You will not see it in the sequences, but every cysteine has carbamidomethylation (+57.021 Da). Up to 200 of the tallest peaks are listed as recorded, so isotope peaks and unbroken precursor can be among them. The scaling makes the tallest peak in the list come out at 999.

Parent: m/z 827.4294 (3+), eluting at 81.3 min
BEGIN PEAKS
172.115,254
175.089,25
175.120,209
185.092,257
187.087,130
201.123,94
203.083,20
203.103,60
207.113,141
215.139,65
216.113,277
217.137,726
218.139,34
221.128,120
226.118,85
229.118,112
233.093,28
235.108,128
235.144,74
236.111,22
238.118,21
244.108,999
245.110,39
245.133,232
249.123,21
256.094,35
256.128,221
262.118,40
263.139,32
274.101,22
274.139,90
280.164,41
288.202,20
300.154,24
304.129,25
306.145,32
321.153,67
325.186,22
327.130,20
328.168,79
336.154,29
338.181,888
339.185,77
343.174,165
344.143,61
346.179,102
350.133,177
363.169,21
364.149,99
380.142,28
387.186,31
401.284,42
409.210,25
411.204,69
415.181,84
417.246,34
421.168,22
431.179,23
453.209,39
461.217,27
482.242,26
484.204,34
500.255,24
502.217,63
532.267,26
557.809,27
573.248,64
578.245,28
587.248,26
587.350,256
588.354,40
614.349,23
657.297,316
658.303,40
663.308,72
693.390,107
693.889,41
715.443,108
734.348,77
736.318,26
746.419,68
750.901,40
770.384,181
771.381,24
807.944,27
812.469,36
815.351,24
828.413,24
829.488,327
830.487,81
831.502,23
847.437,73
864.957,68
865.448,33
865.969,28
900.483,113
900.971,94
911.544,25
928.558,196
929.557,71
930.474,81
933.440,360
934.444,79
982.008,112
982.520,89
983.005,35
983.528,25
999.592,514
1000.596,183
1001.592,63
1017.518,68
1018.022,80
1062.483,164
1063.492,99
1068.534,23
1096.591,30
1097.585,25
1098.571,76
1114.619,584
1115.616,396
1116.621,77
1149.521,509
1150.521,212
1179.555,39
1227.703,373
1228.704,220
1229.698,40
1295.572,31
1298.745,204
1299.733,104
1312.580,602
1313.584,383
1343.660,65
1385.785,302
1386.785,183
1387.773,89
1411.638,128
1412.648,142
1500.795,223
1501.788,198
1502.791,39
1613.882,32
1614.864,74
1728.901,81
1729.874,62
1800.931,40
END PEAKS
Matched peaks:
217.137,a2
1114.619,y10
999.592,y9
1115.616,y10 iso1
1227.703,y11
829.488,y7
1385.785,y13
587.350,y5
245.133,b2
1500.795,y14
256.128,internal-TTA-H2O
1228.704,y11 iso1
175.120,y1
1298.745,y12
1501.788,y14 iso1
928.558,y8
1000.596,y9 iso1
1386.785,y13 iso1
350.133,internal-YAD
900.483,y17++
982.008,y18++
715.443,y6
693.390,y13++
346.179,b3
274.139,internal-TTA
415.181,internal-ADLD
830.487,y7 iso1
1728.901,y16
1018.022,y19++ iso1
328.168,b3-H2O
1116.621,y10 iso2
734.348,b7-H2O
663.308,b6-H2O
929.557,y8 iso1
1017.518,y19++
864.957,y16++
1001.592,y9 iso2
344.143,internal-DLD
401.284,y3
693.889,y13++ iso1
750.901,y14++
1229.698,y11 iso2
588.354,y5 iso1
1502.791,y14 iso2
812.469,y7-NH3
256.094,internal-DSA-H2O
218.139,a2 iso1
1613.882,y15
306.145,internal-AYA
387.186,internal-LDSA
336.154,internal-TAY
557.809,y10++
500.255,b5-H2O
300.154,internal-ADL
614.349,y11++
431.179,internal-DLDS
274.101,internal-DSA
421.168,internal-AYAD
288.202,y2
Peptide: MLTTAYADLDSAIDAVNKGEILR
Confidence: near certain, 99%
Modified residues: none | Formula: C107H178N28O37S | Monoisotopic mass: 2479.2628 Da | Cleavages seen: 20 of 22 | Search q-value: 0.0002 | Neutral mass: 2479.266 Da | Residues whose order the peaks leave open: M1-L2, G19-E20

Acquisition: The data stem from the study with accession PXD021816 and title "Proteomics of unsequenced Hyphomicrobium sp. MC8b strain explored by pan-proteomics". The sample was sourced from Hyphomicrobium sp. MC8b. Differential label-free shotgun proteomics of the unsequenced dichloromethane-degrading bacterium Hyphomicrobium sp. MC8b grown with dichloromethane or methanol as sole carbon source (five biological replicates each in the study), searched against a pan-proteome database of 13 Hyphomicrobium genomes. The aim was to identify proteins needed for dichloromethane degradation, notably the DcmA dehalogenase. The sample: strain: MC8b; material: cells; medium: mineral minimal medium; time: exponential phase; genome: PRJEB40967. Enzyme: trypsin. The instrument in this experiment was Q Exactive HF.